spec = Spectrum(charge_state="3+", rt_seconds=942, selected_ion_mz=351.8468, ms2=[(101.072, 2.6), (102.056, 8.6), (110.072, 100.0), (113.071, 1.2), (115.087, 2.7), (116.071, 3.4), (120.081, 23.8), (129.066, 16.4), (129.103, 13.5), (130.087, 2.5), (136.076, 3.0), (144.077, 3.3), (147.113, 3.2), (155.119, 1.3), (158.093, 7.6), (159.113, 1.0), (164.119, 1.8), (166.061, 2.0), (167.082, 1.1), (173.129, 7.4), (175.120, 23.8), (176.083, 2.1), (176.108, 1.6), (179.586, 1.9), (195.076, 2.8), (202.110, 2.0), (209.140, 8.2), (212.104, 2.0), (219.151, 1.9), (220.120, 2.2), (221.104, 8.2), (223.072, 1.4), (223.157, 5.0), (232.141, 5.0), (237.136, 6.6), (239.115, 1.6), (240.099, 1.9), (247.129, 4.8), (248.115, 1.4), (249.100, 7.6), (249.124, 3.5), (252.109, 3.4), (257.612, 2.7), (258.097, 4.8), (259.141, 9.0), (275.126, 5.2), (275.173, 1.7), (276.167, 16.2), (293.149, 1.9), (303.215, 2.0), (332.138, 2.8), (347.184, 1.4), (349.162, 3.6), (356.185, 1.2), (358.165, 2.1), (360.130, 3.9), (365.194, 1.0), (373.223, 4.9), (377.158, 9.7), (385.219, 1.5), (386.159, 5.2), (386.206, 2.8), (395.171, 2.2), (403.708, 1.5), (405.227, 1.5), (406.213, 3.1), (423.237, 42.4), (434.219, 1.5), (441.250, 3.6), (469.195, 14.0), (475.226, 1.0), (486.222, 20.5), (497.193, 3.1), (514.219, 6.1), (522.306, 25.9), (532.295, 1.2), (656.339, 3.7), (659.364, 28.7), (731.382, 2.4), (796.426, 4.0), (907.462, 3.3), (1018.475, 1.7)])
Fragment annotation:
110.072  Imm-H
423.237  y3
659.364  y5
522.306  y4
120.081  Imm-F
175.120  y1
276.167  y2
377.158  b3-H2O
259.141  y2-NH3
102.056  a1
209.140  internal-HV-CO
158.093  y1-NH3
237.136  internal-HV
514.219  b4-H2O
275.126  internal-HH
247.129  internal-HH-CO
796.426  y6
249.124  internal-FT
907.462  y7-NH3
406.213  y3-NH3
257.612  b4-H2O^2
101.072  Imm-Q
395.171  b3
240.099  b2-H2O
405.227  y3-H2O
Call: EQHHVFTR
P(correct): 0.99
Calculated monoisotopic mass: 1052.5152 Da
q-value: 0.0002
Order taken from the database: E1-Q2

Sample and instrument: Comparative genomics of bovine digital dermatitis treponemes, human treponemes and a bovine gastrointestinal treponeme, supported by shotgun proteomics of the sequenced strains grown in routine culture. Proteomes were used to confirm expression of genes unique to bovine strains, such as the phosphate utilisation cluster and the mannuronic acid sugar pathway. Digestion enzyme: trypsin. Instrument for these spectra: Q Exactive.